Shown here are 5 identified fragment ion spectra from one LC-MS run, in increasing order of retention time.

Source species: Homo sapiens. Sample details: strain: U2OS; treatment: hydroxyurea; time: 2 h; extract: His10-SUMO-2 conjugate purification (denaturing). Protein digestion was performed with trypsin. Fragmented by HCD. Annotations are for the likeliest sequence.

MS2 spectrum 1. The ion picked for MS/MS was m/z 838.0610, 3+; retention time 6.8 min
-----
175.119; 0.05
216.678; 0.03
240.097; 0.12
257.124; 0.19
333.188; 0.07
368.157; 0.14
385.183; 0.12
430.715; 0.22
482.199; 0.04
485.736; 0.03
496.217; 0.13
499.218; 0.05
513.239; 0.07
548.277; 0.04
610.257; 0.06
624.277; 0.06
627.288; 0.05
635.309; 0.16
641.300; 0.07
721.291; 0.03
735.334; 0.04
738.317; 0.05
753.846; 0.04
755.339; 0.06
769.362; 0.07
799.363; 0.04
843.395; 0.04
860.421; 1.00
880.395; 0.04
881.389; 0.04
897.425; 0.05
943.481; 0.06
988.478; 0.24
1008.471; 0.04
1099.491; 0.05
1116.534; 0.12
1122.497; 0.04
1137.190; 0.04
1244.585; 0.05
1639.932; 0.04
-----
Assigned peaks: [(175.119, "y1"), (240.097, "b2-NH3"), (257.124, "b2"), (333.188, "y3"), (368.157, "b3-NH3"), (385.183, "b3"), (430.715, "y8 2+"), (485.736, "y9-H2O 2+"), (496.217, "b4-NH3"), (513.239, "b4"), (548.277, "y5"), (624.277, "b5-NH3"), (635.309, "y6"), (641.300, "b5"), (735.334, "y13-NH3 2+"), (769.362, "b6"), (799.363, "y14-NH3 2+"), (843.395, "y8-NH3"), (860.421, "y8"), (880.395, "b7-NH3"), (897.425, "b7"), (988.478, "y9"), (1116.534, "y10"), (1122.497, "b9-NH3"), (1244.585, "y11")]
Peptide call: QQQQQQQQNQQQQPQSSQGTR isolated at M+1 (high, 90%)
Chemical formula: C97H159N39O40
Explained intensity: 83%
From protein: MYND-type zinc finger-containing chromatin reader ZMYND8 (ZMYND8, Q9ULU4)
Position in protein: 840-860
Organism: Homo sapiens

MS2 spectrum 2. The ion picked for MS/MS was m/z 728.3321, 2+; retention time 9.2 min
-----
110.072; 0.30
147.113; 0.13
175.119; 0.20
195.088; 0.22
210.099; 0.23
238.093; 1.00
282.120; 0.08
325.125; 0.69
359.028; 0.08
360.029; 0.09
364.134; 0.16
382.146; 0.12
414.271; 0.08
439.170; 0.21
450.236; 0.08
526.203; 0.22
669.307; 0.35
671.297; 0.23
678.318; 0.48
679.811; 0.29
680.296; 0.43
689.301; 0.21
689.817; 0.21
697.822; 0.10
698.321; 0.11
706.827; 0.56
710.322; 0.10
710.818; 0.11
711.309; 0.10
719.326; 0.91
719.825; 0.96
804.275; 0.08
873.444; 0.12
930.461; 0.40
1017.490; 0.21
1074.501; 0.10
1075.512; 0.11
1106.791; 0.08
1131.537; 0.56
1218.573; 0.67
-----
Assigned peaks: [(110.072, "immonium H"), (147.113, "y1"), (210.099, "a2"), (238.093, "b2"), (282.120, "int(HSG)"), (325.125, "b3"), (364.134, "b4-H2O"), (382.146, "b4"), (414.271, "y4"), (439.170, "b5"), (526.203, "b6"), (669.307, "y17-H2O 2+"), (678.318, "y17 2+"), (719.326, "p-H2O 2+"), (719.825, "p-NH3 2+"), (873.444, "y11"), (930.461, "y12"), (1017.490, "y13"), (1074.501, "y14"), (1075.512, "y14 isotope"), (1131.537, "y15"), (1218.573, "y16")]
Peptide call: [Carbamyl]-GHSGGSGGGGSGSGPGIK (very high, 99%)
Chemical formula: C56H90N22O24
Mass error: -0.1 ppm
Explained intensity: 71%
From protein: Fibronectin type III domain-containing protein 3B (FNDC3B, Q53EP0)
Position in protein: 228-245
Organism: Homo sapiens

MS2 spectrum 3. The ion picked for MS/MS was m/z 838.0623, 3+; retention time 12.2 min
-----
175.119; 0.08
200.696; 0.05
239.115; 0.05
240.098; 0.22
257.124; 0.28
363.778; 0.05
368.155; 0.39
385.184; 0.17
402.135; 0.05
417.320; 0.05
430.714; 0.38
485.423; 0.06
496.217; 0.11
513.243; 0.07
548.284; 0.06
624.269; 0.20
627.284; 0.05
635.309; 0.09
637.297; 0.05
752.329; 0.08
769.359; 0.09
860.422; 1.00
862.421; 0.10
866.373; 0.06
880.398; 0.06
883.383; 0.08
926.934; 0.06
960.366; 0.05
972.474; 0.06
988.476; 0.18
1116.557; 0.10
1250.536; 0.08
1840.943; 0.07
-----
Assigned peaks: [(175.119, "y1"), (239.115, "b2-H2O"), (240.098, "b2-NH3"), (257.124, "b2"), (368.155, "b3-NH3"), (385.184, "b3"), (430.714, "y8 2+"), (496.217, "b4-NH3"), (513.243, "b4"), (548.284, "y5"), (624.269, "b5-NH3"), (635.309, "y6"), (752.329, "b6-NH3"), (769.359, "b6"), (860.422, "y8"), (880.398, "b7-NH3"), (926.934, "y16-H2O 2+"), (988.476, "y9"), (1116.557, "y10"), (1250.536, "b10-NH3")]
Peptide call: QQQQQQQQNQQQQPQSSQGTR isolated at M+1 (high, 90%)
Chemical formula: C97H159N39O40
Explained intensity: 83%
From protein: MYND-type zinc finger-containing chromatin reader ZMYND8 (ZMYND8, Q9ULU4)
Position in protein: 840-860
Organism: Homo sapiens

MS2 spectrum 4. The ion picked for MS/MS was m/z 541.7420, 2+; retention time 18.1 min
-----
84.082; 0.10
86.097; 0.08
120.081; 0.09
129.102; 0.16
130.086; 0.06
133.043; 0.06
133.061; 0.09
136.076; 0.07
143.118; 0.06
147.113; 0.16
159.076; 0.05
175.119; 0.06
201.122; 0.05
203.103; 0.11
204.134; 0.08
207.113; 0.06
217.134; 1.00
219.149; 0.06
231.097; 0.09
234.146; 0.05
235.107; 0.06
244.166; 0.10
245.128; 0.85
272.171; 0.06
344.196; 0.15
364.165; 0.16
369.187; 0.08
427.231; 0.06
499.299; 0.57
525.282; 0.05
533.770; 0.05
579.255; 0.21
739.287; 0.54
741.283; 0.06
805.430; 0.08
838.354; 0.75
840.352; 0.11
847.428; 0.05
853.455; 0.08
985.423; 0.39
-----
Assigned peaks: [(84.082, "immonium K-NH3"), (120.081, "immonium F"), (129.102, "y1-H2O"), (130.086, "y1-NH3"), (133.043, "immonium C(cam)"), (147.113, "y1"), (204.134, "y2"), (217.134, "a2"), (245.128, "b2"), (344.196, "b3"), (364.165, "y3"), (579.255, "y5"), (739.287, "y6"), (838.354, "y7"), (985.423, "y8")]
Peptide call: PFVC[Carbamidomethyl]SQC[Carbamidomethyl]GK (very high, 99%)
Chemical formula: C45H71N13O14S2
Mass error: +0.9 ppm
Explained intensity: 68%
From protein: Zinc finger protein 460 (ZNF460, Q14592)
Position in protein: 363-371
Organism: Homo sapiens

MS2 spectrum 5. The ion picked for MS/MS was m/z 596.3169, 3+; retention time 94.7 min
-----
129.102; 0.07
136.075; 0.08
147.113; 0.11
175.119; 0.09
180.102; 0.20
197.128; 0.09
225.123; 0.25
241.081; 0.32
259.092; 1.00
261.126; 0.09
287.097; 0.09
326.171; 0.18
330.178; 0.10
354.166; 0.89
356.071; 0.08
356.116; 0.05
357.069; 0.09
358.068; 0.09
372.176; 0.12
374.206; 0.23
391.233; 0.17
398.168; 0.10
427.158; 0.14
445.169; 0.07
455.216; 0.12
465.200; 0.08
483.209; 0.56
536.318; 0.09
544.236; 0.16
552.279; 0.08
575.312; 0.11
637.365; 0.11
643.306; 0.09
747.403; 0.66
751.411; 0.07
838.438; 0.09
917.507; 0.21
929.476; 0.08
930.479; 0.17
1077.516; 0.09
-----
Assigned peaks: [(129.102, "y1-H2O"), (147.113, "y1"), (287.097, "b2"), (356.116, "b3-H2O"), (374.206, "y7 2+"), (427.158, "b4-H2O"), (445.169, "b4"), (544.236, "b5"), (643.306, "b6"), (747.403, "y7"), (917.507, "y9")]
Peptide call: [Carbamyl]-DQSAVVVQGLPEGVAFK (high, 90%)
Chemical formula: C79H127N21O26
Mass error: +1.5 ppm
Explained intensity: 25%
From protein: General transcription factor II-I (GTF2I, P78347)
Position in protein: 144-160
Organism: Homo sapiens